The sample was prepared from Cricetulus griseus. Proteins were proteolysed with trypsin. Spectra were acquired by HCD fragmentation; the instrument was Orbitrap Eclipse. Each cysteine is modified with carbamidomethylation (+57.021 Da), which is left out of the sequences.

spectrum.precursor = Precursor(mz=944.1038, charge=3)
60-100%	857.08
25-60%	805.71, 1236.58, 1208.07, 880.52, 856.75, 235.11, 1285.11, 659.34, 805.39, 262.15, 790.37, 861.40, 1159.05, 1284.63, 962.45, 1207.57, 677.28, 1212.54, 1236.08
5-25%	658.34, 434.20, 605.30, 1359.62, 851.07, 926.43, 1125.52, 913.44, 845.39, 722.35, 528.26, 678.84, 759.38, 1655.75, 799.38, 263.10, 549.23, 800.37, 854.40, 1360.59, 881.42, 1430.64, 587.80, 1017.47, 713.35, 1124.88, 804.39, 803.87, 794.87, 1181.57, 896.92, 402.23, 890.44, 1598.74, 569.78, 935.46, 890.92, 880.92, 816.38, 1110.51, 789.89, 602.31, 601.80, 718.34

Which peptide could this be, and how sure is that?
DFPGPPGEGLAHGPAAFSYTAIQDGDSR - 0.99

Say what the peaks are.
262.15 -> y2; 434.20 -> y4; 549.23 -> y5; 677.28 -> y6; 790.37 -> y7; 861.40 -> y8; 962.45 -> y9; 1125.52 -> y10; 1212.54 -> y11; 1359.62 -> y12; 1430.64 -> y13; 1598.74 -> y15; 1655.75 -> y16; 896.92 -> y17²⁺; 1017.47 -> y20²⁺; 1110.51 -> y22²⁺; 1159.05 -> y23²⁺; 1207.57 -> y24²⁺; 1236.08 -> y25²⁺; 1284.63 -> y26²⁺; 856.75 -> y26³⁺; 263.10 -> b2; 235.11 -> a2; 857.08 -> y26³⁺ iso1; 1208.07 -> y24²⁺ iso1; 1236.58 -> y25²⁺ iso1